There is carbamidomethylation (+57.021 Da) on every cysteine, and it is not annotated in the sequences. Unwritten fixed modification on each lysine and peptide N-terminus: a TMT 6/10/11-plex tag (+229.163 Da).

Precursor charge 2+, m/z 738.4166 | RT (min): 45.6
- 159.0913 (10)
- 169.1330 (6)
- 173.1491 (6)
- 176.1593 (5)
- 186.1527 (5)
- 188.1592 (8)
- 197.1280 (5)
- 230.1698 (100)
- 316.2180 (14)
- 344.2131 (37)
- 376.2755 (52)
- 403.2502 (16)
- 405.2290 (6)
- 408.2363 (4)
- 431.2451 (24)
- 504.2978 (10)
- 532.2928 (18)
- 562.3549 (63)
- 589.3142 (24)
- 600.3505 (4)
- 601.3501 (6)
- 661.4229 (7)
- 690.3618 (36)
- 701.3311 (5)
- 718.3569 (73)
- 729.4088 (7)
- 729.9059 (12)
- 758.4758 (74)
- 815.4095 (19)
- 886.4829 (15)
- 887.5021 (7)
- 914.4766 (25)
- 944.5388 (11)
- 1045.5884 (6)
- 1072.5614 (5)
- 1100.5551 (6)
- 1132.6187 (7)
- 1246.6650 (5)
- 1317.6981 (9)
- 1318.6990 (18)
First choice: NSTGEPVWK - 99%
PTMs: only the fixed ones
Chemical formula: C61[13C]8H108N14[15N]2O19
Precursor error: +0.0 ppm
Share of listed intensity explained: 89%
Bond coverage: 8 of 8
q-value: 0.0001
Precursor neutral mass: 1474.819 Da
Residues whose order the peaks leave open: none
Peak assignments: 230.17 is intact tag, 758.48 is y_4, 718.36 is b_5, 562.35 is y_2, 376.28 is y_1, 344.21 is b_1, 690.36 is a_5, 914.48 is b_7, 431.25 is b_2, 589.31 is b_4, 815.41 is b_6, 532.29 is b_3, 403.25 is a_2, 886.48 is a_7, 316.22 is a_1, 729.91 is prec-NH3++, 944.54 is y_6, 159.09 is imm. W, 504.30 is a_3, 1132.62 is y_8, 661.42 is y_3, 729.41 is prec-H2O++, 1100.56 is b_8, 1045.59 is y_7, 169.13 is internal PV-CO, 197.13 is internal PV, 1072.56 is a_8, 701.33 is b_5-NH3

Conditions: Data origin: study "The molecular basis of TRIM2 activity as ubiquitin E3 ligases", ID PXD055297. Species in the dataset: Homo sapiens and Mus musculus. Conditions of this sample: method: TMT isobaric labelling, high pH reversed-phase fractionation, nanoLC-MS/MS DDA; fraction: fraction 11. The proteins had been digested by trypsin. Ion dissociation was performed by HCD.